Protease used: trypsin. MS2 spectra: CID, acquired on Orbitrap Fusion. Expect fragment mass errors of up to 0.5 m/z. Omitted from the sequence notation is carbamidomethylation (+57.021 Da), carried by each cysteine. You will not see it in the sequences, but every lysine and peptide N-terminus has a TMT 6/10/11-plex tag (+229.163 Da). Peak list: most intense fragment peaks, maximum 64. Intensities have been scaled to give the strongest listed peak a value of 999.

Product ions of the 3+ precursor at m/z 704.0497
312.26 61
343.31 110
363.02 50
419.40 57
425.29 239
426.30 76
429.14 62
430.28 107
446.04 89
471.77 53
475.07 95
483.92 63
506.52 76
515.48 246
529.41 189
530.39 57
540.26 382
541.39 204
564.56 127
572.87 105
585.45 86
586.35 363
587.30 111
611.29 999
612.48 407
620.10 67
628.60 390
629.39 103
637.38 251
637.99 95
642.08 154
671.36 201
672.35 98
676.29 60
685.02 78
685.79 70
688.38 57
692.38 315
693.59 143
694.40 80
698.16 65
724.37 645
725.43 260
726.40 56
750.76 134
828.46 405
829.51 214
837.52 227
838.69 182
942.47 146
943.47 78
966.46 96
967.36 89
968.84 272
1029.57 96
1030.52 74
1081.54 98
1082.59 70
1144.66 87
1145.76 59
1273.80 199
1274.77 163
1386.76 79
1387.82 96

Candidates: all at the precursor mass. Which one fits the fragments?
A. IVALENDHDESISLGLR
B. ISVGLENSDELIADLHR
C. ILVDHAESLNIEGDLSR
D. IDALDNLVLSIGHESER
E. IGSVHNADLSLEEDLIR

Which one? B, ISVGLENSDELIADLHR. Per candidate, the matched b and y ions number 3 for A, 24 for B, 3 for C, 5 for D and 10 for E.

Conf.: confident
Identified fragments: 312.26 y(2), 343.31 b(1), 419.40 y(7) 2+, 425.29 y(3), 426.30 y(3) isotope, 430.28 b(2), 483.92 y(8) 2+, 515.48 b(8) 2+, 529.41 b(3), 530.39 b(3) isotope, 540.26 y(4), 572.87 b(9) 2+, 586.35 b(4), 587.30 b(4) isotope, 611.29 y(5), 612.48 y(5) isotope, 628.60 b(10)-H2O 2+, 637.38 b(10) 2+, 642.08 y(11) 2+, 685.02 b(11)-H2O 2+, 724.37 y(6), 725.43 y(6) isotope, 750.76 b(12) 2+, 828.46 b(6), 829.51 b(6) isotope, 837.52 y(7), 942.47 b(7), 943.47 b(7) isotope, 966.46 y(8), 968.84 b(16) 2+, 1029.57 b(8), 1030.52 b(8) isotope, 1081.54 y(9), 1082.59 y(9) isotope, 1144.66 b(9), 1145.76 b(9) isotope, 1386.76 b(11)